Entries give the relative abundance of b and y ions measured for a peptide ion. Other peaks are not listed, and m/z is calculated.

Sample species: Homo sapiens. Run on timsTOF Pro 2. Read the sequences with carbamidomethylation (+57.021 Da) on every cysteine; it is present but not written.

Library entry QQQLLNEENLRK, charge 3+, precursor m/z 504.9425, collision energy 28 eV
257.124 394 b2
303.214 307 y2
385.183 414 b3
394.717 999 y6++
416.298 391 y3
451.738 544 y7++
498.267 187 b4
508.280 461 y8++
530.341 328 y4
564.822 334 y9++
611.351 230 b5
628.852 451 y10++
659.383 434 y5
683.857 257 b11++
725.394 247 b6
788.426 301 y6
854.437 244 b7
902.469 274 y7
1015.553 635 y8
1128.637 214 y9

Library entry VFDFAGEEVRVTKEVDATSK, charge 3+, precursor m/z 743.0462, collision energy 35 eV
335.193 500 y3
362.171 644 b3
406.230 802 y4
509.239 329 b4
539.293 999 y10++
580.277 440 b5
637.298 730 b6
766.341 263 b7
795.920 388 y14++
824.431 79 y15++
859.950 900 y16++
877.463 421 y8
933.484 769 y17++
978.510 513 y9
990.997 388 y18++
1064.531 920 y19++

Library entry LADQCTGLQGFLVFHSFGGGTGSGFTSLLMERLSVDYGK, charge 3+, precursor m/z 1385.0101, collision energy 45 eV
367.198 808 y3
689.292 369 b6
987.456 496 b9
1116.552 999 y22++
1191.546 326 b11
1583.787 64 y30++

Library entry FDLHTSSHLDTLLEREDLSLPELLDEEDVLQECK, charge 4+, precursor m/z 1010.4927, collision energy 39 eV
436.186 344 y3
564.245 999 y4
677.329 674 y5
689.314 438 y11++
776.397 153 y6
891.424 251 y7
1020.467 335 y8
1149.509 236 y9
1162.082 502 b20++
1264.536 310 y10
1331.672 369 b23++
1377.620 359 y11
1388.214 482 b24++

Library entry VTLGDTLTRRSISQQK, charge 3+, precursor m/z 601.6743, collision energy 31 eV
403.230 47 y3
486.256 65 b5
490.262 56 y4
552.318 58 y9++
557.322 77 b10++
587.304 26 b6
603.346 142 y5
608.860 58 y10++
657.380 72 b12++
659.383 113 y11++
690.378 102 y6
700.388 56 b7
700.896 85 b13++
716.897 58 y12++
745.408 395 y13++
764.926 63 b14++
801.435 17 b8
801.950 999 y14++
828.955 109 b15++
846.479 40 y7
852.474 851 y15++
1002.580 33 y8
1200.670 46 b11
1216.712 32 y10

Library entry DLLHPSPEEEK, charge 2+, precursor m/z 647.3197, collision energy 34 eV
229.118 317 b2
276.155 181 y2
342.202 454 b3
405.198 326 y3
479.261 875 b4
576.314 377 b5
631.293 436 y5
663.346 602 b6
718.325 705 y6
815.378 999 y7
889.441 199 b8
952.437 377 y8
1018.484 279 b9
1065.521 136 y9
1147.527 293 b10

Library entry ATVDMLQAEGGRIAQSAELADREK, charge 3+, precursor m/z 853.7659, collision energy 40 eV
276.155 703 y2
387.187 767 b4
430.727 999 y7++
518.228 464 b5
547.283 471 y4
615.301 837 b12++
618.321 274 y5
631.312 338 b6
671.843 289 b13++
759.371 520 b7
772.413 162 y14++
800.924 802 y15++
860.447 584 y7
900.964 851 y17++
931.484 148 y8
959.450 697 b9
964.993 661 y18++
1021.535 556 y19++
1064.521 619 b21++
1087.055 528 y20++
1144.569 978 y21++
1146.575 450 y10
1194.103 619 y22++
1217.612 302 y11
1543.819 63 y14

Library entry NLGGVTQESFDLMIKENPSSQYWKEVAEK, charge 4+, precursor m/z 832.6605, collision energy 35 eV
441.246 657 b5
542.293 438 b6
703.398 493 y6
726.362 691 y12++
783.383 486 y13++
799.394 732 b8
817.416 171 b15++
881.938 732 b16++
968.494 691 y16++
987.485 739 b18++
1074.518 719 b20++
1148.070 999 y19++
1265.120 869 y21++
1329.641 130 y22++
1393.671 712 y23++
1444.195 561 y24++

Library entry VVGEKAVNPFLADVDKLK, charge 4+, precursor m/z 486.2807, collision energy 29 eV
399.229 445 b8++
451.271 490 y8++
503.319 382 y4
524.805 452 y9++
573.332 999 y10++
584.340 420 b6
602.387 516 y5
683.409 955 b7
717.414 255 y6
779.454 267 y14++
788.451 299 y7
901.535 331 y8
1145.656 267 y10

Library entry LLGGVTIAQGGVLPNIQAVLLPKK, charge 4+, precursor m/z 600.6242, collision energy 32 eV
227.175 416 b2
372.261 649 y3
440.287 354 b5
485.345 645 y4
541.334 451 b6
598.429 560 y5
610.890 898 y11++
654.419 525 b7
667.432 424 y12++
697.497 334 y6
716.966 424 y13++
725.456 361 b8
745.477 579 y14++
768.534 999 y7
773.988 563 y15++
838.017 86 y16++
853.514 447 b9
873.535 315 y17++
896.593 140 y8
930.077 93 y18++
967.557 334 b11
1009.677 350 y9
1066.625 152 b12
1123.720 385 y10
1179.710 198 b13
1220.772 626 y11
1333.857 284 y12

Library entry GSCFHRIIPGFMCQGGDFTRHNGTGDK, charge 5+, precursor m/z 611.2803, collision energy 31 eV
373.164 676 b6++
429.706 638 b7++
486.248 391 b8++
493.244 42 y9++
534.774 429 b9++
563.285 935 b10++
566.778 689 y10++
589.219 383 b5
624.292 451 y11++
636.819 974 b11++
652.803 404 y12++
681.313 744 y13++
702.339 421 b12++
728.332 999 y7
745.320 191 b6
745.343 327 y14++
825.358 361 y15++
858.404 306 b7
884.433 531 y8
971.488 510 b8
985.481 357 y9
1125.562 234 b10
1272.631 213 b11
1563.702 285 b13

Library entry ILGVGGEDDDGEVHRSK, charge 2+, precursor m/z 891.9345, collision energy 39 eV
390.246 714 y3
626.373 489 y5
812.437 775 y7
927.464 550 y8
971.432 408 b10
1042.491 560 y9
1256.564 520 b13
1393.623 999 b14
1400.604 622 y13

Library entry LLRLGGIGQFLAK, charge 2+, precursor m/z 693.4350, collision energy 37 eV
218.150 404 y2
331.234 238 y3
478.302 607 y4
553.382 282 b5
610.404 216 b6
663.382 504 y6
723.488 360 b7
776.466 332 y7
780.509 313 b8
833.488 257 y8
890.509 360 y9
908.568 999 b9
1003.594 395 y10
1055.636 955 b10
1168.720 470 b11
1239.757 551 b12